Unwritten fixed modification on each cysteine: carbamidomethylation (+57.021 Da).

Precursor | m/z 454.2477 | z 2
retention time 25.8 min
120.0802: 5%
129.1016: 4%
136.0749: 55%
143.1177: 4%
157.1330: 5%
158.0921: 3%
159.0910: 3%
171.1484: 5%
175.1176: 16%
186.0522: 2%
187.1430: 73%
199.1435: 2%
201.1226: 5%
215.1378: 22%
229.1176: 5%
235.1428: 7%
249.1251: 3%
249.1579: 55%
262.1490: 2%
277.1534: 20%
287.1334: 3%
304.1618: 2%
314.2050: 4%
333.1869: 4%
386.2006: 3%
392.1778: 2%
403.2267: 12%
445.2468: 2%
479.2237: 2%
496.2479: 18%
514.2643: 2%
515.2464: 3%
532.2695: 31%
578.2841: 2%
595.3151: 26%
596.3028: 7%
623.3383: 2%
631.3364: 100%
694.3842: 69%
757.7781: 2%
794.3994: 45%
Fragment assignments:
imm(Y) 136.0749
y1-17 158.0921
y1 175.1176
int. VE-28 201.1226
int. VE 229.1176
a2 249.1579
b2 277.1534
y2-17 287.1334
y2 304.1618
y3-17 386.2006
int. YVE 392.1778
y3 403.2267
y4-18 514.2643
y4-17 515.2464
y4 532.2695
y5 631.3364
y6 794.3994
Putative peptide: IYVEVER (prob. 0.99)
PTMs: none; Molecular formula: C41H66N10O13; Calculated mass: 906.4811 Da; Error: -0.3 ppm; Bonds covered: 6 of 6; Protein match: PCI domain-containing protein (rpn-5, Q19324); Organism: Caenorhabditis elegans

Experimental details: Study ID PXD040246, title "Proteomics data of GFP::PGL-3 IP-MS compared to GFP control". The sample derives from Caenorhabditis elegans. The sample: material: embryos; treatment: heat stress (26 °C); extract: GFP-Trap immunoprecipitation. Digestion: trypsin. Acquired on Orbitrap Exploris 480 with HCD.